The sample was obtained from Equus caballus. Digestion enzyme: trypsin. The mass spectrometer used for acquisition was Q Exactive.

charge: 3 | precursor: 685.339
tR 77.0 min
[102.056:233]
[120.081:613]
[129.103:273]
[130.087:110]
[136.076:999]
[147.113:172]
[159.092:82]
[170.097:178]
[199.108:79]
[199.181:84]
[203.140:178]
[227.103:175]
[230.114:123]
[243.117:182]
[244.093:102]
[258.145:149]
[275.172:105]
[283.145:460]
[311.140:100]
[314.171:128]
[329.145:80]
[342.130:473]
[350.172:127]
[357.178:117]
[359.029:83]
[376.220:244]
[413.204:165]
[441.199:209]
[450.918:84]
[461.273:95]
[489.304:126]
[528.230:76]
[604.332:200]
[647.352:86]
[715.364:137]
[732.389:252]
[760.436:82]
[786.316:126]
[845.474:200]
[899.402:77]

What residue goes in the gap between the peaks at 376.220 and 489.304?
The match is leucine or isoleucine (L/I): gap 113.084, residue mass 113.084.

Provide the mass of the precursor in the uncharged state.
Computed: 2052.995 Da. Method: (m/z − 1.00728) × 3.

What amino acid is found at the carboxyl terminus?
The residue is lysine (K).

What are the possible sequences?
FYPEDVSEELIQDITQK, secure

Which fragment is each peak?
m/z 136.076: immonium Y
m/z 120.081: immonium F
m/z 342.130: internal PED
m/z 283.145: a2+
m/z 129.103: y1-H2O+
m/z 732.389: y6+
m/z 376.220: y3+
m/z 102.056: immonium E
m/z 441.199: internal PEDV
m/z 845.474: y7+
m/z 604.332: y5+
m/z 227.103: internal PE
m/z 147.113: y1+
m/z 258.145: y2-NH3+
m/z 715.364: y6-NH3+
m/z 489.304: y4+
m/z 230.114: internal TQ
m/z 357.178: internal IQD
m/z 130.087: y1-NH3+
m/z 275.172: y2+
m/z 244.093: internal QD
m/z 311.140: b2+
m/z 199.108: internal PE-CO
m/z 528.230: internal PEDVS

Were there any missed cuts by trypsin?
The peptide contains none.

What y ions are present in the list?
y1, y2, y3, y4, y5, y6 and y7.

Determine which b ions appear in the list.
b2.

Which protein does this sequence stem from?
Ezrin (EZR, F7BPT4), residues 162 to 178.